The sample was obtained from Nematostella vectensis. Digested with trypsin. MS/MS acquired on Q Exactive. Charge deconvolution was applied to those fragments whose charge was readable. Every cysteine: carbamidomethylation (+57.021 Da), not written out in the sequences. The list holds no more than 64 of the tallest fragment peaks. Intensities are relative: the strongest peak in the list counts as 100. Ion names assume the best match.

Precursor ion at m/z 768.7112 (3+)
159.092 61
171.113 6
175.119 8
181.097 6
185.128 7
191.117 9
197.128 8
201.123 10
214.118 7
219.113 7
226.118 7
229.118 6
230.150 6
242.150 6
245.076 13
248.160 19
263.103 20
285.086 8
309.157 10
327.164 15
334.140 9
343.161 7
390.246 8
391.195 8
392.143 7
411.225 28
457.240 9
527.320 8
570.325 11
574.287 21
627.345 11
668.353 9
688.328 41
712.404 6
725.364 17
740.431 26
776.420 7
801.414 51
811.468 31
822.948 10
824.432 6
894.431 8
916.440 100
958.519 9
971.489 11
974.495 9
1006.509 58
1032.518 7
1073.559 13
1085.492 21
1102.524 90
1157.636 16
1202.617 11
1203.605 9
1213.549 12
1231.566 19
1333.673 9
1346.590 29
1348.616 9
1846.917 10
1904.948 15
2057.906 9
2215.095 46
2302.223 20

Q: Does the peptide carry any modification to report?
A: No.

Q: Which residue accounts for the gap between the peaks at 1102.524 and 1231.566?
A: Taking the difference yields 129.042, in agreement with glutamate (E), residue mass 129.043.

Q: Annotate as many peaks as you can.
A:
248.160 y2
411.225 y3
574.287 y4
688.328 y5
801.414 y6
916.440 y7
1102.524 y8
1231.566 y9
1346.590 y10
214.118 b2
457.240 b4
570.325 b5
627.345 b6
740.431 b7
811.468 b8
1073.559 b10
230.150 y2-H2O
1085.492 y8-NH3
1213.549 y9-H2O
171.113 int. LG
185.128 int. LA
191.117 int. AF-CO
201.123 int. DL-CO
219.113 int. AF
229.118 int. DL
242.150 int. GLA
245.076 int. DE
263.103 int. FD
334.140 int. AFD
343.161 int. DLN
391.195 int. LNY
392.143 int. FDE
159.092 immonium W

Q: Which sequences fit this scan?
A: VNKDLGLAFDEWDLNYYTK
ID confidence: 0.99
Could also be: -

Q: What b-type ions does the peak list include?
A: b2, b4, b5, b6, b7, b8 and b10.

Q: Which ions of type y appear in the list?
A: y2, y3, y4, y5, y6, y7, y8, y9 and y10.

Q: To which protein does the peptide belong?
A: Phosphoribosylformylglycinamidine synthase (NEMVEDRAFT_v1g79992, A7RFF5), residues 203 to 221.

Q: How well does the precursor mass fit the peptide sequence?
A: m/z (calc) = 768.7109; error = +0.3 ppm.